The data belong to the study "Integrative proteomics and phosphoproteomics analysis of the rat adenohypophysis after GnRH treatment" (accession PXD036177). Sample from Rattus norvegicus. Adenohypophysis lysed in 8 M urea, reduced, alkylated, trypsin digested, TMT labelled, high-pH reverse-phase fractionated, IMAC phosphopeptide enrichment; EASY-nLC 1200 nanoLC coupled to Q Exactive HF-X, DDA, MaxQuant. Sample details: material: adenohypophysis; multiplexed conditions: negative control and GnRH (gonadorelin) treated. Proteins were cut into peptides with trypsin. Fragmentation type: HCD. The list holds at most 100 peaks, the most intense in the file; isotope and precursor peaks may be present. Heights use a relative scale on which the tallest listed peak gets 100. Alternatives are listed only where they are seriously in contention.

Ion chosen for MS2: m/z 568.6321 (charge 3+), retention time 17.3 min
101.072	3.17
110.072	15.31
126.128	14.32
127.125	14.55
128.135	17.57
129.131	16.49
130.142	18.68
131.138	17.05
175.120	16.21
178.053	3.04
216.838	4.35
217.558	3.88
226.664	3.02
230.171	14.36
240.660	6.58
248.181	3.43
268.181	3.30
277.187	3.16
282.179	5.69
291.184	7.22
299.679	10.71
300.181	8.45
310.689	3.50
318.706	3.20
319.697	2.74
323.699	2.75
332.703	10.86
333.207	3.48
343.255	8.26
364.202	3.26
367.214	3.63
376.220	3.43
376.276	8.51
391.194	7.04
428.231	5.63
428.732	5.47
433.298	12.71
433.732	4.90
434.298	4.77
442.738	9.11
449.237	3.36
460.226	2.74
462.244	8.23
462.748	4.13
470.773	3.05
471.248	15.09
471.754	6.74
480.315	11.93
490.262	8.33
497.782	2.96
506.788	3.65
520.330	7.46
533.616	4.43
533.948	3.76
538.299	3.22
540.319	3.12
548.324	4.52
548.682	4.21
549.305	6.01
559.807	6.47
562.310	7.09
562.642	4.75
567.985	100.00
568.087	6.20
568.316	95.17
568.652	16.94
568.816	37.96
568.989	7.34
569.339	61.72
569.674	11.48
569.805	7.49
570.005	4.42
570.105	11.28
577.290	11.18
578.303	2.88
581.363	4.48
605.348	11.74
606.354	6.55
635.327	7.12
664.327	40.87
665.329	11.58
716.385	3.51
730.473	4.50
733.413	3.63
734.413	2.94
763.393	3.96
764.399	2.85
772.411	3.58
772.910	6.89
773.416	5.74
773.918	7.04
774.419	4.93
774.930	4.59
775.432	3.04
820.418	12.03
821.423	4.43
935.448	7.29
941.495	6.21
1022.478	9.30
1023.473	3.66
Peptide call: (+229.16)-IHTTSDGVSSVSER (prob. 99%)
Precursor error: +3.3 ppm
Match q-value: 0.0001
Residues whose order the peaks leave open: S12-E13
Identified fragments:
* 110.072 = H immonium
* 126.128 = reporter ion
* 127.125 = reporter ion
* 128.135 = reporter ion
* 129.131 = reporter ion
* 130.142 = reporter ion
* 131.138 = reporter ion
* 175.120 = y1
* 230.171 = cleaved tag
* 240.660 = b2^2+
* 282.179 = b3-H2O^2+
* 291.184 = b3^2+
* 332.703 = b4-H2O^2+
* 333.207 = b4-H2O^2+ isotope
* 343.255 = b1
* 376.220 = b5-H2O^2+
* 391.194 = y3
* 433.732 = b6-H2O^2+
* 442.738 = b6^2+
* 462.244 = b7-H2O^2+
* 462.748 = b7-H2O^2+ isotope
* 471.248 = b7^2+
* 471.754 = b7^2+ isotope
* 480.315 = b2
* 490.262 = y4
* 577.290 = y5
* 581.363 = b3
* 664.327 = y6
* 665.329 = y6 isotope
* 763.393 = y7
* 764.399 = y7 isotope
* 820.418 = y8
* 821.423 = y8 isotope
* 935.448 = y9
* 941.495 = b7
* 1022.478 = y10
* 1023.473 = y10 isotope